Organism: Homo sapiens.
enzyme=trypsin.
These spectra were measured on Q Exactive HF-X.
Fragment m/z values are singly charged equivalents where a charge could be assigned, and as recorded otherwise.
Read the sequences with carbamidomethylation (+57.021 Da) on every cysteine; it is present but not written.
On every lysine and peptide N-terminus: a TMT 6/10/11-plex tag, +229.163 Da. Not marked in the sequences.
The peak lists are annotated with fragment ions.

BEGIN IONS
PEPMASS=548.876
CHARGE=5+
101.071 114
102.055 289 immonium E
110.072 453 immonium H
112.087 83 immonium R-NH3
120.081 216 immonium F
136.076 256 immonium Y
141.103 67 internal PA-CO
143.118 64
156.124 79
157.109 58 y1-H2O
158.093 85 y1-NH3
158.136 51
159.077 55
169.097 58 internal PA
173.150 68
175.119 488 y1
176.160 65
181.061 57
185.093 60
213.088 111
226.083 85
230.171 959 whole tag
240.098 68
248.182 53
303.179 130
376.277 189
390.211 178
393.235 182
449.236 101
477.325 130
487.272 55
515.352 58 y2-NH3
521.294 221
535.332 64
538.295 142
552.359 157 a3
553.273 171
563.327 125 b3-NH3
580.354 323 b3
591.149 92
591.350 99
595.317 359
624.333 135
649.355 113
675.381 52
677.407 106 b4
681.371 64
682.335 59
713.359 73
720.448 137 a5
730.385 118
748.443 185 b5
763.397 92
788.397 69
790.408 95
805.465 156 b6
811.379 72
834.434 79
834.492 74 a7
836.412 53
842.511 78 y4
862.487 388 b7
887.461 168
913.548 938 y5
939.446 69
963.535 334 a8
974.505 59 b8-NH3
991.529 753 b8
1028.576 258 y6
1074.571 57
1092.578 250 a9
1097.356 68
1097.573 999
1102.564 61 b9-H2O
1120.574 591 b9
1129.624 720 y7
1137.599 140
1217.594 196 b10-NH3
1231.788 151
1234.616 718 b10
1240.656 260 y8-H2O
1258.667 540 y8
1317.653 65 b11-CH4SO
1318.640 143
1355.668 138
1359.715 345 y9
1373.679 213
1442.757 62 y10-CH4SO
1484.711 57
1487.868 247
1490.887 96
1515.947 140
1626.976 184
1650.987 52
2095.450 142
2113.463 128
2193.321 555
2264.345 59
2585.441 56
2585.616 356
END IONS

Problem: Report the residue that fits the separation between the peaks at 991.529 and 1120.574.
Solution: The observed gap, 129.045, agrees with the residue mass of glutamate (E), 129.043.

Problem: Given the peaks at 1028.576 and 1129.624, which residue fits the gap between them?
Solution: Between the peaks lies a gap of 101.048, matching threonine (T), for which the residue mass is 101.048.

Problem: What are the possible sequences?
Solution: RGHPAGGEENM(ox)TETDAFYKR
P(correct): 0.99
Alternatives: -